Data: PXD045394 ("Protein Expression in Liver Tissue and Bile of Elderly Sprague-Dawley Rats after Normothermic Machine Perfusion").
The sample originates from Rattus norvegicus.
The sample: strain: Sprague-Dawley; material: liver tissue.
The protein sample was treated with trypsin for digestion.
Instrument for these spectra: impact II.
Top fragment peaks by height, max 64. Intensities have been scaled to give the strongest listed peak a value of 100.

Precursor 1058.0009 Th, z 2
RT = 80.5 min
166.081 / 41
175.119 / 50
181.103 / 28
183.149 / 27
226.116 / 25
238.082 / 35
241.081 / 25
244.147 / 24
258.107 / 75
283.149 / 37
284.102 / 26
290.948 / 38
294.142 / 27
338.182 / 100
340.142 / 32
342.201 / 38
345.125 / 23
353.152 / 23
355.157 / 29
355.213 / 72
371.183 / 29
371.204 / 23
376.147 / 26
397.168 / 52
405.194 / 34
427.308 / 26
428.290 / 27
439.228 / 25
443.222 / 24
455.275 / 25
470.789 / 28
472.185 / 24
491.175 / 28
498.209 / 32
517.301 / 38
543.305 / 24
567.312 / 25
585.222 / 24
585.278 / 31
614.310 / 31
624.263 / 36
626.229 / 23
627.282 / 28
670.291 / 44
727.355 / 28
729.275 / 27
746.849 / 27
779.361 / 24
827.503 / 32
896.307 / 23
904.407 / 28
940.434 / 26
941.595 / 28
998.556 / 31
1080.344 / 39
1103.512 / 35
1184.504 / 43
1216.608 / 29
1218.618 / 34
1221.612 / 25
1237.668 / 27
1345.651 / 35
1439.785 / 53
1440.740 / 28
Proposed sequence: QGLDLNEELYLGGYPDYR
P(correct): 75%
Not ruled out: none close
Measured neutral mass: 2113.987 Da
Marked peaks: 175.119 y1+, 338.182 y2+, 940.434 y8+, 1103.512 y9+, 1216.608 y10+, 1345.651 b12+, 397.168 b4-NH3+